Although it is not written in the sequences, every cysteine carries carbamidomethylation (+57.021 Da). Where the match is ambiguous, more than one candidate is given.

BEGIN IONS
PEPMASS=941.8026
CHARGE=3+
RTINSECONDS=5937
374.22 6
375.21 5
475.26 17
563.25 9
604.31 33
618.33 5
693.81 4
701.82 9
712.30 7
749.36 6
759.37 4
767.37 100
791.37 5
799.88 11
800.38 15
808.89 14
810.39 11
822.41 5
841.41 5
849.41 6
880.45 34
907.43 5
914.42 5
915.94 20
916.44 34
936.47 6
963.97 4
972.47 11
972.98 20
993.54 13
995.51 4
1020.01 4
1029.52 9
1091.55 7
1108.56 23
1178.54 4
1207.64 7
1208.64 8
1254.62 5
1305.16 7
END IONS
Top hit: QQPTYMPNEILSLTVDLIYETAQR
ID confidence: 90%
Could also be: none close
Modifications: none | Chemical formula: C125H199N31O41S | Theoretical neutral mass: 2822.4160 Da | Residues whose order the peaks leave open: Q1-T14, A22-R24
Annotated peaks: 374.22 is y3; 475.26 is y4; 604.31 is y5; 767.37 is y6; 880.45 is y7; 993.54 is y8; 1108.56 is y9; 1207.64 is y10; 749.36 is y6-18; 1091.55 is y9-17; 1208.64 is y10 M+1

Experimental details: Sampled organism(s): Adineta vaga. Sample conditions: material: whole animal soluble protein extract. Digest: trypsin. Acquisition instrument: timsTOF Pro.